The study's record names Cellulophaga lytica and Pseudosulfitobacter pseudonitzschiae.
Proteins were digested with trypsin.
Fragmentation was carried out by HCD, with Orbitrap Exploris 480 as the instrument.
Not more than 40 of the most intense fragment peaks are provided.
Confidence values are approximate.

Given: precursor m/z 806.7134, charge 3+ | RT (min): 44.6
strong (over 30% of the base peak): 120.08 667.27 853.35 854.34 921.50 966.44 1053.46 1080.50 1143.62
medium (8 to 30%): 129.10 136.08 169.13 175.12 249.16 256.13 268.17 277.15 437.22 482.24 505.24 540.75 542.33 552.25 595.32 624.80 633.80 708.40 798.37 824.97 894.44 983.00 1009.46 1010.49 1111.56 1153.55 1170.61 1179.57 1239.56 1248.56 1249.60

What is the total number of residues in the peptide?
Residue count: 21.

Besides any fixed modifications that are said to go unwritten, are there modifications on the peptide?
Nope.

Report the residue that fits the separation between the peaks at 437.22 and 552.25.
Subtraction gives 115.03, which matches the residue mass of aspartate (D) (115.03).

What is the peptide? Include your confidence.
VSLDHNEVDAVSVSLWDDFDR [0.99]

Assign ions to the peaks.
[(120.08, "Imm-F"), (175.12, "y1"), (437.22, "y3"), (505.24, "b9++"), (540.75, "b10++"), (552.25, "y4"), (624.80, "b12-H2O++"), (633.80, "b12++"), (667.27, "y5"), (853.35, "y6"), (894.44, "b8"), (966.44, "y7"), (1009.46, "b9"), (1053.46, "y8"), (1080.50, "b10"), (1179.57, "b11"), (1239.56, "y10")]

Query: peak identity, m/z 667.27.
The peak at m/z 667.27 is y5: the last 5 residues (DDFDR), charge 1+.

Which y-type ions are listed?
y1, y3, y4, y5, y6, y7, y8 and y10.